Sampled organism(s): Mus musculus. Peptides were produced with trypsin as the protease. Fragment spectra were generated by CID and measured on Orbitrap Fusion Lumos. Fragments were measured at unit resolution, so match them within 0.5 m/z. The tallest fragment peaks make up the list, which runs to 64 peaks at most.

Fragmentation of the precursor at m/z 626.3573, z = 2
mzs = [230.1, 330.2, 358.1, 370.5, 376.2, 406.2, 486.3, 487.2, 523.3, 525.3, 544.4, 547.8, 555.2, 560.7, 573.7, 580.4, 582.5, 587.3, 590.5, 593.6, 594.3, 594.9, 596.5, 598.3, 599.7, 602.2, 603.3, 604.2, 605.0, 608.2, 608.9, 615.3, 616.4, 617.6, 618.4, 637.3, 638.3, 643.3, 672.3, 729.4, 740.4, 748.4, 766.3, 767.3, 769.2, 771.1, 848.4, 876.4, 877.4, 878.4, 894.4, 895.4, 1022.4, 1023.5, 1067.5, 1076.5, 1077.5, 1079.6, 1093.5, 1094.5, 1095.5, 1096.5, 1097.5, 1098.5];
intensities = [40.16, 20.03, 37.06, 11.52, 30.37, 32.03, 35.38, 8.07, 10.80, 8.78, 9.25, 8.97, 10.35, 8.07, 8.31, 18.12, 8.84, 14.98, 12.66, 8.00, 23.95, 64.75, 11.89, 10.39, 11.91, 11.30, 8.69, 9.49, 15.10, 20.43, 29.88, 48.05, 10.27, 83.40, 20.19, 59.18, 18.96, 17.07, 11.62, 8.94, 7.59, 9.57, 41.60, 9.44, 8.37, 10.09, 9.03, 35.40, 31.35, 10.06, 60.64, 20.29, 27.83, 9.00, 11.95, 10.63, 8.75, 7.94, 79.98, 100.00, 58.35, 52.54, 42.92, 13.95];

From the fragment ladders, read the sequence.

With m/z 626.3573 and charge 2+, the precursor has a neutral mass of 1250.700 Da.

y series, C-terminal end first, starting from the mass of water plus a proton (19.018):
y1 376.2: +357.2 = K(+229.16)
y2 523.3: +147.1 = F
y3 580.4: +57.1 = G
y4 637.3: +56.9 = G
y5 766.3: +129.0 = E
y6 894.4: +128.1 = Q
Whole peptide (MH+) minus the last y ion: 357.3 = Q with the terminal +229.16

b ladder from the N-terminus, baseline proton = 1.007:
b1 358.1: +357.1 = Q with the terminal +229.16
b2 486.3: +128.2 = Q
b3 615.3: +129.0 = E
b4 672.3: +57.0 = G
b5 729.4: +57.1 = G
b6 876.4: +147.0 = F
Mass difference, last b ion to MH+ minus H2O: 357.3 = K(+229.16)

Match = [TMT6plex]-QQEGGFK[TMT6plex], mass (calc.) = 1250.702 Da.

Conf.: firm
Ions assigned: 330.2 a1 | 358.1 b1 | 376.2 y1 | 486.3 b2 | 487.2 b2 iso1 | 523.3 y2 | 580.4 y3 | 587.3 a3 | 598.3 b3-NH3 | 615.3 b3 | 616.4 b3 iso1 | 617.6 precursor-H2O(2+) | 637.3 y4 | 638.3 y4 iso1 | 672.3 b4 | 729.4 b5 | 748.4 y5-H2O | 766.3 y5 | 767.3 y5 iso1 | 848.4 a6 | 876.4 b6 | 894.4 y6 | 895.4 y6 iso1